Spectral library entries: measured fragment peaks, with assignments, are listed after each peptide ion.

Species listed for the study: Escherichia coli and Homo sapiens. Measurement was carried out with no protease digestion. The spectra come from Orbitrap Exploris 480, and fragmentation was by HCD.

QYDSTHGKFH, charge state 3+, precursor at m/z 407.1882
110.071 85 immonium H
129.102 9
136.076 51 immonium Y
138.066 3 y1-H2O
153.066 5
156.077 71 y1
175.071 4 DS-CO internal
186.124 5 GK internal
195.088 5 HG internal
202.086 10
203.067 3 DS internal
219.113 3
239.115 3 TH internal
246.124 12
247.108 100
264.135 5 a2
274.120 5 b2-H2O
275.102 13 b2-NH3
285.133 4 y2-H2O
286.103 6
303.145 19 y2
304.155 6
313.164 38 y5++
315.181 3
323.184 5 HGK internal
333.193 3 GKF internal
343.648 6
363.689 12 y6++
380.683 3
385.848 5
389.142 9 b3-H2O
390.134 4 b3-NH3
395.178 7
398.197 4 y7-H2O++
401.184 33 precursor-H2O+++
413.178 3
431.239 4 y3
441.176 3 DSTH internal
442.256 3
446.708 3
450.203 4 b8-H2O++
452.243 3
455.712 15 y8-H2O++
458.166 3
464.717 53 y8++
470.253 8 y4-H2O
476.175 5 b4-H2O
488.262 46 y4
523.740 3 b9-H2O++
532.742 5 b9++
533.234 3
541.205 6
546.250 6 y9++
559.216 8
577.224 5 b5-H2O
601.767 3
625.320 18 y5
626.308 10
658.336 3
676.345 3
726.366 4 y6
755.349 8
773.361 6
791.362 6
Conf.: secure

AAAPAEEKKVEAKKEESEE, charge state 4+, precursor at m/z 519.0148
115.087 56 a2
129.102 18
130.050 6 y1-H2O
136.062 5
141.102 20 AP-CO internal
143.082 61 b2
148.061 27 y1
149.045 14
152.057 15
167.055 15
169.097 27 AP internal
214.118 7 b3
221.084 5
223.063 5
239.094 5
240.134 5 AAP internal
259.092 8 y2-H2O
281.051 22
298.139 5 PAE internal
299.062 65
342.191 3
344.977 10
359.029 10
391.726 4
415.037 29
427.181 4 PAEE internal
465.988 5
475.234 4 y8++
562.297 4
565.626 7
571.629 25
586.319 4
588.294 4 y15+++
589.292 4
595.305 5
595.644 7
608.978 4
614.644 15
619.571 4
620.646 100 y16+++
638.320 5
638.656 7
644.326 34 y17+++
685.383 4
717.378 5 y12++
748.898 5
749.397 6
750.300 5
772.894 4 y13-H2O++
781.896 5 y13++
782.412 6
792.418 4
808.412 8
837.411 5 y14-H2O++
846.423 17 y14++
847.938 5
856.939 13
872.939 5 y15-H2O++
881.941 30 y15++
892.470 5
930.466 18 y16++
949.457 5 y8
1078.488 5 y9
1177.558 3 y10
Conf.: secure

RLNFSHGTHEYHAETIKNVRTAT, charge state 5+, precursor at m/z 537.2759
110.071 63 immonium H
120.066 24 y1
120.081 22 immonium F
129.102 92
136.076 13 immonium Y
356.986 7
357.981 15
364.204 7
378.201 9 b6++
384.236 19 b3
393.860 9 b10+++
395.233 12 y7++
406.712 7 b7++
447.580 11 y12+++
448.254 22 y4
484.569 19
493.901 19 b12+++
501.935 15 y13+++
508.260 8
511.768 12
517.262 16
517.587 10
525.275 9
525.765 18 b9++
528.267 7
530.268 8
530.482 8
531.305 20 b4
533.677 10 precursor-H2O^5
533.874 31 precursor-NH3^5
534.073 40 precursor-NH3^5 13C
534.271 24 precursor-NH3^5 13C2
534.472 11 precursor-NH3^5 13C3
547.320 30 y5
560.594 31 b14+++
567.990 7
576.289 9
579.605 9
582.262 7
588.272 47
590.283 39 b10++
594.277 35 b15+++
600.327 7 b5-H2O
602.341 23 y11++
618.337 30 b5
624.319 7 y16+++
634.578 8
634.830 14
637.325 10
641.581 11
641.829 19
642.079 12
643.327 24 y17+++
661.363 100 y6
670.868 24 y12++
671.816 17 b11++
672.318 18 b11++ 13C
689.014 16 y18+++
740.346 11 b12++
752.399 9 y13++
789.458 28 y7
840.383 9 b14++
881.906 17 b15-H2O++
890.914 9 b15++
Conf.: secure